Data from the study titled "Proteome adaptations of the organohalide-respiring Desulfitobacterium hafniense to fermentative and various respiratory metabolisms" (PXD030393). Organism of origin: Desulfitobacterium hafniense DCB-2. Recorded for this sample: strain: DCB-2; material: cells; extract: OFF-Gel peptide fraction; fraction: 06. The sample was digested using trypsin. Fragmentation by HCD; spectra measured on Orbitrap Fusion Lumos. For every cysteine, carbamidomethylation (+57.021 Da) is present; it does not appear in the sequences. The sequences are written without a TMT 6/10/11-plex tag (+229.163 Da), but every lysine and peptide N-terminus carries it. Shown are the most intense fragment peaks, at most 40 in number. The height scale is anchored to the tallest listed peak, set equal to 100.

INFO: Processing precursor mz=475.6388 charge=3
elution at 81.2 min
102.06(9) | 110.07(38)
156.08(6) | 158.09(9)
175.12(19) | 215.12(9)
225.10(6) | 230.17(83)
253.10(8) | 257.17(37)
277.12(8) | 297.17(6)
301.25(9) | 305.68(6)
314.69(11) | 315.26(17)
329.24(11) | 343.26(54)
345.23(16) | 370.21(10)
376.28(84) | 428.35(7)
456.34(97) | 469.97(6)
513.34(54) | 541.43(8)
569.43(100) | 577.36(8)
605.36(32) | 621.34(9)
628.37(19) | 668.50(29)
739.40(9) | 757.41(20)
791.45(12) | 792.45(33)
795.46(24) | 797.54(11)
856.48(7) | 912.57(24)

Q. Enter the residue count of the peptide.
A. It has 8 residues.

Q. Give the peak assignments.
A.
m/z 376.28: y1
m/z 513.34: y2
m/z 257.17: y2++
m/z 628.37: y3
m/z 314.69: y3++
m/z 757.41: y4
m/z 856.48: y5
m/z 343.26: b1
m/z 456.34: b2
m/z 569.43: b3
m/z 668.50: b4
m/z 797.54: b5
m/z 912.57: b6
m/z 305.68: y3-H2O++
m/z 739.40: y4-H2O
m/z 370.21: y4-H2O++
m/z 315.26: a1
m/z 428.35: a2
m/z 541.43: a3
m/z 225.10: internal-DH-CO
m/z 253.10: internal-DH
m/z 102.06: imm E
m/z 110.07: imm H
m/z 230.17: tag ion

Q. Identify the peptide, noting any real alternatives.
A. IILVEDHK, 0.99